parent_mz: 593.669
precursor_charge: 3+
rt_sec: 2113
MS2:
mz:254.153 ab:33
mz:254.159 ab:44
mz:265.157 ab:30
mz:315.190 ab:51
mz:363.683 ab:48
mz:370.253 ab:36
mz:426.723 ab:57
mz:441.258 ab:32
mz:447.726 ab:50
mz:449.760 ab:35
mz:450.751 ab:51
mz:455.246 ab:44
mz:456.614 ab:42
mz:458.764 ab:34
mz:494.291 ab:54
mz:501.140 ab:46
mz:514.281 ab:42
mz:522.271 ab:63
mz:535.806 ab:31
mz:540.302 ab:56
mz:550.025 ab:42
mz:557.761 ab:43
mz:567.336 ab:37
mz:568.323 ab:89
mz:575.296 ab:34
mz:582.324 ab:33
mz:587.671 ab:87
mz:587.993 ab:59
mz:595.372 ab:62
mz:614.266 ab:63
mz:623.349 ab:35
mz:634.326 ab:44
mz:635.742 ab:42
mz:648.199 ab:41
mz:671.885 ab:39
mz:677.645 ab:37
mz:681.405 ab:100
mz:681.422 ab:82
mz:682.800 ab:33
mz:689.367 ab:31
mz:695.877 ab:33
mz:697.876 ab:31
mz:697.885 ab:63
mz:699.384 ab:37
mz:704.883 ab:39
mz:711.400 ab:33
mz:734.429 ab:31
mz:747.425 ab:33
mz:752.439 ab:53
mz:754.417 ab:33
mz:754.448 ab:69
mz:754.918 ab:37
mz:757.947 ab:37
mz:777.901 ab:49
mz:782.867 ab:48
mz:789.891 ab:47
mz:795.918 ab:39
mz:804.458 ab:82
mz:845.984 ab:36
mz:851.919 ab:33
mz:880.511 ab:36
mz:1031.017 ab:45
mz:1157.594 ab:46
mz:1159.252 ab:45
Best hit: ATVLKQGSNQAIRFFV
Certainty: 0.90
Could also be: none close
Modifications: none; Formula: C81H131N23O22; Theoretical neutral mass: 1777.9839 Da; Cleavages seen: 7 of 15; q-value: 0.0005; Observed mass: 1777.985 Da
Explained peaks: 681.405: y5, 568.323: y4, 587.671: prec-H2O+++, 697.885: y12++, 587.993: prec-NH3+++, 752.439: y6, 514.281: b10++, 754.918: y13++ iso1, 880.511: y7, 845.984: y15-NH3++, 254.153: b3-H2O, 754.417: y13++, 689.367: y12-NH3++, 265.157: y2

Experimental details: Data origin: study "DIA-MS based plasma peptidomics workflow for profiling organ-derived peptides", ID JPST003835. Sample source (organism): Mus musculus. Sample conditions: material: liver; extract: endogenous peptide extract. Was there a digestion step? No, the peptides were measured without protease treatment. Tandem mass spectra were obtained on timsTOF HT.